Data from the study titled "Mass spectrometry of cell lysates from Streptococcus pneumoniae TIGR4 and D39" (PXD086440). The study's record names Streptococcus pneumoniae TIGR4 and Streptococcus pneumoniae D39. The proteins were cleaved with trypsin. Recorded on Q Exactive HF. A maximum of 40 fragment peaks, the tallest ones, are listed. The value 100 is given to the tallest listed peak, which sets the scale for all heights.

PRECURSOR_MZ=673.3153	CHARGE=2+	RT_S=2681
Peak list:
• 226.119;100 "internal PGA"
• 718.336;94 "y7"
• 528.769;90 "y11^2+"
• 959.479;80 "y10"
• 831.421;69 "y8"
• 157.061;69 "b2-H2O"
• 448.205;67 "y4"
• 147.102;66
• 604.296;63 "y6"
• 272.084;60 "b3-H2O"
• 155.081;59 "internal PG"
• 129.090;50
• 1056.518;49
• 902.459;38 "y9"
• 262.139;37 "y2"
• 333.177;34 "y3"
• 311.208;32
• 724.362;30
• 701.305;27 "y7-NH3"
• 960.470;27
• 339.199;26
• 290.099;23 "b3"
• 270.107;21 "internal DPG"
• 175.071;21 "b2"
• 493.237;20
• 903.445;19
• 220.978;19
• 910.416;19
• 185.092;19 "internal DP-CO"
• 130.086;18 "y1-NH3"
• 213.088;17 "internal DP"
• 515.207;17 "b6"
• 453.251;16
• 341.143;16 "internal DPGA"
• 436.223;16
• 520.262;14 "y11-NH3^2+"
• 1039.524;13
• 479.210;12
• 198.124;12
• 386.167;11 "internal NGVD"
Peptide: SSDPGALNGVDADK (prob. 99%)
Formula: C54H88N16O24
Precursor mass error: +0.2 ppm
Matched intensity: 71%
Backbone bonds with an ion: 10 of 13
Protein: Aminopeptidase PepS (pepS, A0A0H2ZQA9)
Protein positions: 105-118